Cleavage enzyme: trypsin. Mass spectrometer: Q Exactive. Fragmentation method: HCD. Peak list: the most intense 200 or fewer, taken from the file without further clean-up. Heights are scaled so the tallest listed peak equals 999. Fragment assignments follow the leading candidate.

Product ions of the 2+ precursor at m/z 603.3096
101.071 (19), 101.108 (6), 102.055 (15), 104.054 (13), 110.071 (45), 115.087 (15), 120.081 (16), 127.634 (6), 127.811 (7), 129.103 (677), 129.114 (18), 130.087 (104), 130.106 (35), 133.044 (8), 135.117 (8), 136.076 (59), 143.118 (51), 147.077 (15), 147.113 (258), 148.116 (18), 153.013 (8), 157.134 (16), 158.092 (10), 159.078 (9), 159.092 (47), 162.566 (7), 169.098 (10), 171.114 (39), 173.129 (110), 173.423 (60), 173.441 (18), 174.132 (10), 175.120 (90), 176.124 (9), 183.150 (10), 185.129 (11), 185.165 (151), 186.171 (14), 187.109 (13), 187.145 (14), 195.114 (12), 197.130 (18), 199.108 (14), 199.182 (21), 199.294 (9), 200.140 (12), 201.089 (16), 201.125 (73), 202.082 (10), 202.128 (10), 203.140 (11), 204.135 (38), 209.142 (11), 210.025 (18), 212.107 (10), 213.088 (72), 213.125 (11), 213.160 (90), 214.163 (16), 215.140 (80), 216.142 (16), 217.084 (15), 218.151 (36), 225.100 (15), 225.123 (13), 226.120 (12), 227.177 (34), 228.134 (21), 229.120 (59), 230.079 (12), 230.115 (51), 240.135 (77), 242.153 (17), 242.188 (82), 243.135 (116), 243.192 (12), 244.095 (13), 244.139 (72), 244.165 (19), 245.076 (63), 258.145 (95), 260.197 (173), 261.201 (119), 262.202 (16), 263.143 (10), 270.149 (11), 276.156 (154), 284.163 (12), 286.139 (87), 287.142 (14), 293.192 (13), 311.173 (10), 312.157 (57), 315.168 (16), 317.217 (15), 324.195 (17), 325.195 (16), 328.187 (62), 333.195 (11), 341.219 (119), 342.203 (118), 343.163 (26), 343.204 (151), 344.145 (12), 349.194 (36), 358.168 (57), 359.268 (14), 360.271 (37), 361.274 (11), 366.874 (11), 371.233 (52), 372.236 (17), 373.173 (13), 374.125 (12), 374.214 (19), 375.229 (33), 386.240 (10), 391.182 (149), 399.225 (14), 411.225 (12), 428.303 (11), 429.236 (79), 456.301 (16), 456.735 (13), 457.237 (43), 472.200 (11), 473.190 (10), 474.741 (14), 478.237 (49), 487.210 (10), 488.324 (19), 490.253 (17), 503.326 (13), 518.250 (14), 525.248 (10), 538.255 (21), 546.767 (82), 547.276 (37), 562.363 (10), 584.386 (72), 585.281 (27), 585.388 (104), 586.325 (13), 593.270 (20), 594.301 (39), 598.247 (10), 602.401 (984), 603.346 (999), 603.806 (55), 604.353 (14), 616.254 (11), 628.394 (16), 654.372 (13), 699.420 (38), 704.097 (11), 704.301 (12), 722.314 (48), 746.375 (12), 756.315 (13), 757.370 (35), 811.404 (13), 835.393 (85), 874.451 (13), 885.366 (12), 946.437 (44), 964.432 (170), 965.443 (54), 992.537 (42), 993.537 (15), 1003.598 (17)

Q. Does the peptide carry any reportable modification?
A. The answer is no.

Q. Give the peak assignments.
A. 147.113: y1; 218.151: y2; 349.194: y3; 478.237: y4; 593.270: y5; 722.314: y6; 835.393: y7; 964.432: y8; 546.767: y9++; 242.188: b2; 371.233: b3; 129.103: y1-H2O; 130.087: y1-NH3; 200.140: y2-H2O; 201.125: y2-NH3; 704.301: y6-H2O; 946.437: y8-H2O; 538.255: y9-NH3++; 594.301: prec-H2O++; 374.125: internal EDE; 487.210: internal EIED; 101.108: imm. K; 102.055: imm. E; 104.054: imm. M; 130.106: y1-H2O M+1; 148.116: y1 M+1; 202.128: y2-NH3 M+1; 243.192: b2 M+1; 372.236: b3 M+1; 965.443: y8 M+1

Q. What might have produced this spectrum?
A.
- IKEIEDEMAK	firm, 99%